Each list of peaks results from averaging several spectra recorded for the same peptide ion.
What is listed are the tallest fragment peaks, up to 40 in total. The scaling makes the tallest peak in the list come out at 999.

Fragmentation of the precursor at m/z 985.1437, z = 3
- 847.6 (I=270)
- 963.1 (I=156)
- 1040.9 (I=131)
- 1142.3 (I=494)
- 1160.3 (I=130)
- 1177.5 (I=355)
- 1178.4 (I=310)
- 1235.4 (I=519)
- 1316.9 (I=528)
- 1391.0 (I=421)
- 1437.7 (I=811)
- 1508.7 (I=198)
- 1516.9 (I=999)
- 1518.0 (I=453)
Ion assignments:
847.6	b6
1040.9	b17++
1142.3	b19++
1177.5	y10
1178.4	y10 iso1
1235.4	b21++
1316.9	b22++
1437.7	y12
1508.7	y13
1516.9	b12
1518.0	b12 iso1
Sequence: (itraq8)-TASDPAPLQFLAPYSGC(cam)AMGEYFR
Reliability: weak

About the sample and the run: Biological source: Arabidopsis thaliana. Fragmentation: CID. Low-resolution MS/MS; allow 0.5 m/z on fragment masses.